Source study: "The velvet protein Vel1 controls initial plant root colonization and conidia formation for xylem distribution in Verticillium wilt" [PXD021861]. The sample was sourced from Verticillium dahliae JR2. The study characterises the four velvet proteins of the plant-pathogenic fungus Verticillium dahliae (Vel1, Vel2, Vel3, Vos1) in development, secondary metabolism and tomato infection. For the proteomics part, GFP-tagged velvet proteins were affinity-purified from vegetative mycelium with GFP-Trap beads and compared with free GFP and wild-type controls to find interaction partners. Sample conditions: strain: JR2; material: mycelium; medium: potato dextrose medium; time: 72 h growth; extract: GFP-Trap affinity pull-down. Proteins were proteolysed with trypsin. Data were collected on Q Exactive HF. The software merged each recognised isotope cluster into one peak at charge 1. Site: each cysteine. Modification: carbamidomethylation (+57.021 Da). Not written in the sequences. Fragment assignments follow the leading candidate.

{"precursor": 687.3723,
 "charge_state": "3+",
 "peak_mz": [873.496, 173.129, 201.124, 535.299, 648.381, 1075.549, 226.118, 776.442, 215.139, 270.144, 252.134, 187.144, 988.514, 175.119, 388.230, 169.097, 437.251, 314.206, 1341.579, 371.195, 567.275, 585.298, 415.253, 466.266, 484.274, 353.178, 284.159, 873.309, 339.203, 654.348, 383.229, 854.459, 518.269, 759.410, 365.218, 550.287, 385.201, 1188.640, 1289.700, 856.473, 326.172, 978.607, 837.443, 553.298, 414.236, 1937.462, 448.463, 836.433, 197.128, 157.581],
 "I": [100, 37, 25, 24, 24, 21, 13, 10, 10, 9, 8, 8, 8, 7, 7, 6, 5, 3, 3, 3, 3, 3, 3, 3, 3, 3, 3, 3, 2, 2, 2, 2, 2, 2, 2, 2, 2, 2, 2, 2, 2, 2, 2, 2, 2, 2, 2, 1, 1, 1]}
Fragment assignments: y1+ at 175.119; y3+ at 388.230; y4+ at 535.299; y5+ at 648.381; y6+ at 776.442; y7+ at 873.496; y7++ at 437.251; y8+ at 988.514; y9+ at 1075.549; y10+ at 1188.640; y11+ at 1289.700; b2+ at 201.124; b3+ at 314.206; b4+ at 415.253; y4-NH3+ at 518.269; y6-NH3+ at 759.410; y7-NH3+ at 856.473; b5-H2O+ at 484.274; b9-H2O+ at 854.459; a2+ at 173.129; internal PA at 169.097; internal LT-CO at 187.144; internal LT-H2O at 197.128; internal LT at 215.139; internal PQ at 226.118; internal TPA-H2O at 252.134; internal TPA at 270.144; internal PQI at 339.203; internal TPAT at 371.195; internal PATL at 383.229
Candidate sequences:
#1 TVLTSTPATLSDPQIFNVR | near certain
Molecular formula: C91H150N24O30
Calculated mass: 2059.0950 Da
Explained intensity: 89%
Backbone bonds with an ion: 13 of 18
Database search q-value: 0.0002
Neutral mass: 2059.095 Da
Order not fixed by the main ion series: T1-V2, S5-A8, N17-V18